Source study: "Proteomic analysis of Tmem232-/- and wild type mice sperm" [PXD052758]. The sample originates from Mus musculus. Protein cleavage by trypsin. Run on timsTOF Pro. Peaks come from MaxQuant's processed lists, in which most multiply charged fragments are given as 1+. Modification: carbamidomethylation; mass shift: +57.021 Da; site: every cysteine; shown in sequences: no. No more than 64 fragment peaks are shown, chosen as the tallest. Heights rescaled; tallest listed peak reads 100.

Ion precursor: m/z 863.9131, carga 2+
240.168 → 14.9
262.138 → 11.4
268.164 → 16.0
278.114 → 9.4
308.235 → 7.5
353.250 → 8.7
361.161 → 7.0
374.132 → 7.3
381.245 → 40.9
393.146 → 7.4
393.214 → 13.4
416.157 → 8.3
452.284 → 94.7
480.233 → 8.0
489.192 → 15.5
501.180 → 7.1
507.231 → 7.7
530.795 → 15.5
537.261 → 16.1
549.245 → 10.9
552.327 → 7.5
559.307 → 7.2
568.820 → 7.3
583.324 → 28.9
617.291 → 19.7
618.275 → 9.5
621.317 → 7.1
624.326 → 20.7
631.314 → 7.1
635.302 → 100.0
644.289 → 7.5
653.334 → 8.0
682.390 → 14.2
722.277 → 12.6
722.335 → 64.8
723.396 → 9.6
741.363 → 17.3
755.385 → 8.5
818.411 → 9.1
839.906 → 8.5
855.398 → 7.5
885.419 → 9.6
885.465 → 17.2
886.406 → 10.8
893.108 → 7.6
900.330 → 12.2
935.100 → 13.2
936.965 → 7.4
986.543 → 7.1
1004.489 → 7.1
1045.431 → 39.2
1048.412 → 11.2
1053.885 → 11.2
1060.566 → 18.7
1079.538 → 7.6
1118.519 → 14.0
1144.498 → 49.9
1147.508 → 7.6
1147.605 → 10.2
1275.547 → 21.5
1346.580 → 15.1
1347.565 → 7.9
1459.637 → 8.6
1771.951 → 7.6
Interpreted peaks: y5 at 635.30, y6 at 722.34, y8 at 1045.43, y9 at 1144.50, y10 at 1275.55, y11 at 1346.58, y12 at 1459.64, b2 at 268.16, b3 at 381.25, b4 at 452.28, b5 at 583.32, b6 at 682.39, y5-H2O at 617.29, y5-NH3 at 618.28, a2 at 240.17, a3 at 353.25, precursor-NH3 2+ at 855.40
Sequences that fit:
* [Delta:H(2)C(2)]-IQLAMVCYSPDFEK | fairly confident
Error: +0.6 ppm; Explained intensity: 54%; Bonds covered: 7 of 13; Protein match: Glutathione S-transferase Mu 2 (Gstm2, P15626); Position in protein: 109-122; Residues whose order the peaks leave open: I1-Q2, C7-Y8, P10-K14